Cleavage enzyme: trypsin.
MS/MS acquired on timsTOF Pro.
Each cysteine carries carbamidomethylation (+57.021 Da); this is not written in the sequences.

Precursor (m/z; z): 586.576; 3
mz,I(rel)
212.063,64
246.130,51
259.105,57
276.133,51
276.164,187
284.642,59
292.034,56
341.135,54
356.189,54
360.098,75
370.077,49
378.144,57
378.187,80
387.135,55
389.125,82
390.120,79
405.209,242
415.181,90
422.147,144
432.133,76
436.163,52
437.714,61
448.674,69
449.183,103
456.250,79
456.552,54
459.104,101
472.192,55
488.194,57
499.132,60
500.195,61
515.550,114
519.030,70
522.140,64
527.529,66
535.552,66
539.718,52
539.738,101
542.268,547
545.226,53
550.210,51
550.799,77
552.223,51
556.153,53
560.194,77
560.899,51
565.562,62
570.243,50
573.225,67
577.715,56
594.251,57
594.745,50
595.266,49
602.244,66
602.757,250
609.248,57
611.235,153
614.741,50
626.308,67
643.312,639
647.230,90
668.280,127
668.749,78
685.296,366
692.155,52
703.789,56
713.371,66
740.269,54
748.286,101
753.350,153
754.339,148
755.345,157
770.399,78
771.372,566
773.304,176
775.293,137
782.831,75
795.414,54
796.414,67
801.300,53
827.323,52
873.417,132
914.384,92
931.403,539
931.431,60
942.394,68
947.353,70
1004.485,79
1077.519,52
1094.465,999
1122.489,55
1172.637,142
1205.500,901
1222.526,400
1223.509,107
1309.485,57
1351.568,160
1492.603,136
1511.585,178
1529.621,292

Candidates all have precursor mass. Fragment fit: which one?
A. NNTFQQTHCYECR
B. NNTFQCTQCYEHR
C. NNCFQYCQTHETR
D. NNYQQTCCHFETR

Candidate C. For the b and y ions, the match counts are 1 for A, 1 for B, 12 for C and 3 for D.

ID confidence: 0.99
Annotated peaks: b2-NH3 212.063, FQ internal 276.133, y2 276.164, b3 389.125, y3 405.209, NCF internal 422.147, CFQ internal 436.163, y4 542.268, NCFQ internal 550.210, y9-H2O(2+) 602.757, y5 643.312, b5-NH3 647.230, b10-NH3(2+) 668.749, y10(2+) 685.296, y6-NH3 754.339, y6 771.372, b6 827.323, y7-NH3 914.384, y7 931.403, y8 1094.465, y9-NH3 1205.500, y9 1222.526, y10-H2O 1351.568, y11 1529.621